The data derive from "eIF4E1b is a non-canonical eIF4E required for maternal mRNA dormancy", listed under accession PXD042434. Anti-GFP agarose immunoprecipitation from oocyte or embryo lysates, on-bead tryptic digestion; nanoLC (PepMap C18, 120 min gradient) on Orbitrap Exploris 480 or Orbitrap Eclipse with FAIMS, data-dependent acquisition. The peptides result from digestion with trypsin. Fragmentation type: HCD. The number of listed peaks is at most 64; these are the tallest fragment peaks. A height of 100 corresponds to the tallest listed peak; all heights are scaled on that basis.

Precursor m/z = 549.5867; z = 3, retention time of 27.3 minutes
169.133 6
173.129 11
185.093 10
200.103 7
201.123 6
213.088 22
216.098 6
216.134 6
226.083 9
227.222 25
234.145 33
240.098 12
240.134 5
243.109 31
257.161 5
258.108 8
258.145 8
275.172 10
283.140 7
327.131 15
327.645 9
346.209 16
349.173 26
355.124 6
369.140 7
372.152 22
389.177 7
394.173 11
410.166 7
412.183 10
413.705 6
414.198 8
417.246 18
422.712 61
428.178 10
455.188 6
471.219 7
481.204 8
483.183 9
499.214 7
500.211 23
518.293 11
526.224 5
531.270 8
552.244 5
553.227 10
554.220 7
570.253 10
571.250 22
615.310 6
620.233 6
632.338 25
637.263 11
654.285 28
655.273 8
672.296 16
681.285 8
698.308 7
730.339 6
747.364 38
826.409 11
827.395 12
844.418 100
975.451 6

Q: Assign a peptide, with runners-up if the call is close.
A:
1. NQEQATMPDNTAAQK (99%)

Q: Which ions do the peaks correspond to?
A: 185.093: internal PD-CO; 200.103: internal QA; 213.088: internal PD; 216.098: internal NT; 226.083: b2-NH3; 240.098: internal QE-H2O; 243.109: b2; 257.161: y2-H2O; 258.108: internal QE; 258.145: y2-NH3; 275.172: y2; 327.131: internal PDN; 346.209: y3; 355.124: b3-NH3; 372.152: b3; 413.705: y8-H2O(2+); 414.198: y8-NH3(2+); 417.246: y4; 422.712: y8(2+); 428.178: internal PDNT; 483.183: b4-NH3; 499.214: internal PDNTA; 500.211: b4; 518.293: y5; 554.220: b5-NH3; 570.253: internal PDNTAA; 571.250: b5; 615.310: y6-NH3; 632.338: y6; 654.285: b6-H2O; 655.273: b6-NH3; 672.296: b6; 730.339: y7-NH3; 747.364: y7; 826.409: y8-H2O; 827.395: y8-NH3; 844.418: y8; 975.451: y9

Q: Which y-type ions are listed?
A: y2, y3, y4, y5, y6, y7, y8 and y9.

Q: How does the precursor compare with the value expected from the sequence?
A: Referenced to the computed m/z of 549.5861, the error is +1.0 ppm.